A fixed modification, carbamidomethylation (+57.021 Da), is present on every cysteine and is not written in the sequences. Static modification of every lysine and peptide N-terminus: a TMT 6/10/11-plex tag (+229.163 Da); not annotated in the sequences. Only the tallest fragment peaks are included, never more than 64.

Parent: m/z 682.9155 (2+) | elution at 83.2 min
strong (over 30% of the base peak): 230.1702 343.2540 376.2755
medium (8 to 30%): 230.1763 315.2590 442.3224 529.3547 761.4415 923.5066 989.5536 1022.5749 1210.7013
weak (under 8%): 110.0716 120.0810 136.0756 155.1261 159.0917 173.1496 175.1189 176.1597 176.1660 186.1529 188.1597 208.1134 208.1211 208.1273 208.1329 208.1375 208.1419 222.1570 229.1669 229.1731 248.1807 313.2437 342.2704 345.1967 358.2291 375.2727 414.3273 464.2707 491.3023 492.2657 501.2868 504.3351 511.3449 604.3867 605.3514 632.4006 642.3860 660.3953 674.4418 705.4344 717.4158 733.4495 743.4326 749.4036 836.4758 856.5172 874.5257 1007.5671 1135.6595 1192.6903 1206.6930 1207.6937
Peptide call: IVSMTLDK 0.99
Share of listed intensity explained: 68%
Cleavages seen: 7 of 7
Observed mass: 1363.816 Da
Residues the ladder does not order: none
Peak annotations:
  230.1702 cleaved tag
  376.2755 y1
  343.2540 b1
  315.2590 a1
  529.3547 b3
  442.3224 b2
  923.5066 y6
  761.4415 b5
  989.5536 b7
  1022.5749 y7
  491.3023 y2
  705.4344 y4
  660.3953 b4
  604.3867 y3
  836.4758 y5
  414.3273 a2
  632.4006 a4
  733.4495 a5
  511.3449 b3-H2O
  642.3860 b4-H2O
  743.4326 b5-H2O
  856.5172 b6-H2O
  874.5257 b6

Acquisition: Organism: Homo sapiens. Sample conditions: run type: fraction series; material: cells; fraction: 6. The sample was digested using trypsin. Instrument: Q Exactive HF; fragmentation: HCD.